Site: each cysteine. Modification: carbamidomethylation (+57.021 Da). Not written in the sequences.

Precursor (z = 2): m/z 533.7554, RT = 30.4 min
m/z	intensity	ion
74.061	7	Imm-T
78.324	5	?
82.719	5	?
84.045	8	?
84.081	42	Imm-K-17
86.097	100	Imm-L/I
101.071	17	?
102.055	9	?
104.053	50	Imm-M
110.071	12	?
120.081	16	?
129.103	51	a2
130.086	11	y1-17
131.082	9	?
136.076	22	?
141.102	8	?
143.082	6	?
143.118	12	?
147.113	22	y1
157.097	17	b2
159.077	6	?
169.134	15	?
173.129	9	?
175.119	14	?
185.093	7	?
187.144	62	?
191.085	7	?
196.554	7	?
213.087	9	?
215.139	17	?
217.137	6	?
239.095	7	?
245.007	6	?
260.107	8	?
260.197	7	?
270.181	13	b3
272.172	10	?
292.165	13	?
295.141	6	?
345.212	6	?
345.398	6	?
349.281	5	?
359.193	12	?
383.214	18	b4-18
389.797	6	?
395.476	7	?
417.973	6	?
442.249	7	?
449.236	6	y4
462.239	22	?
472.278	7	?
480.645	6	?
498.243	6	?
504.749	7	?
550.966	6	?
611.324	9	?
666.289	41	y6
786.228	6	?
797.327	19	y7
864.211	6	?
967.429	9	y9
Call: VGLMGCNSTK
Chance of being right: 99%
Precursor error: +1.4 ppm
Share of listed intensity explained: 46%
Source protein: Alanine--glyoxylate aminotransferase (AGXT, A0A671VS72)
Residues: 390-399
Species: Sparus aurata
Observed mass: 1065.496 Da

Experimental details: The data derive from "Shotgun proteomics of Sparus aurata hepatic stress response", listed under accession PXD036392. This sample is of Sparus aurata origin. Recorded for this sample: material: liver; trial: net handling; time: 45 days. Enzymatic digestion was performed using trypsin. The peptides were measured on Q Exactive.